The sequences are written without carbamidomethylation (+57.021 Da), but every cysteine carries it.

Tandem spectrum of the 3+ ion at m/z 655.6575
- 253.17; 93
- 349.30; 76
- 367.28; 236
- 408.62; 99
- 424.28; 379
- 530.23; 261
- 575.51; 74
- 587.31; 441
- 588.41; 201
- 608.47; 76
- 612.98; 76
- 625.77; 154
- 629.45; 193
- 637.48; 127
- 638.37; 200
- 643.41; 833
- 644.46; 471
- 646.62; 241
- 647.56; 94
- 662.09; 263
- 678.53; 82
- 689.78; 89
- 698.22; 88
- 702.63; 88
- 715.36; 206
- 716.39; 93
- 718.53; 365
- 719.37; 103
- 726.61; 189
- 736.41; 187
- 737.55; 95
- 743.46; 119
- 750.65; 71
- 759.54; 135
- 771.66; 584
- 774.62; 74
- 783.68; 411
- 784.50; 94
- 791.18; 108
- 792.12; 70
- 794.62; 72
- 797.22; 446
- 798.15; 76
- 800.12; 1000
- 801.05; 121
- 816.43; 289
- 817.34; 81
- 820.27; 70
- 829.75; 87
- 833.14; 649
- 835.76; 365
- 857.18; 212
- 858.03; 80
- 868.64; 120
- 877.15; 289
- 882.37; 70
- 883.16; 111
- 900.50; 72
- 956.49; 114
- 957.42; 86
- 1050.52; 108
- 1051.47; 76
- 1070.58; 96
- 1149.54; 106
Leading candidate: VLDAMLPYFVTQYGNPH
Match confidence: near certain
Mods: none
Molecular formula: C92H133N21O25S
Monoisotopic mass: 1963.9502 Da
Cleavages seen: 11 of 16
Precursor neutral mass: 1963.951 Da
Assignments:
253.17  y2 +PH
367.28  y3 +N
424.28  y4 +G
587.31  y5 +Y
715.36  y6 +Q
816.43  y7 +T
662.09  y11²⁺
718.53  y12²⁺ +L
783.68  y13²⁺ +M
877.15  y15²⁺ +DA
530.23  b5
643.41  b6 +L
1050.52  b9 +PYF
1149.54  b10 +V
575.51  b10²⁺
625.77  b11²⁺ +T
689.78  b12²⁺ +Q
771.66  b13²⁺ +Y
800.12  b14²⁺ +G
857.18  b15²⁺ +N
349.30  y3-H2O
791.18  b14-H2O²⁺
588.41  y5+i
716.39  y6+i
817.34  y7+i
1051.47  b9+i

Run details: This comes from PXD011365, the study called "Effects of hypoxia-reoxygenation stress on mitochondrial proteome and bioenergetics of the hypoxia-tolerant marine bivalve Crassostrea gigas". The sample originates from Magallana gigas. Proteins were digested with trypsin. Fragment masses are of low resolution, good to about 0.5 m/z.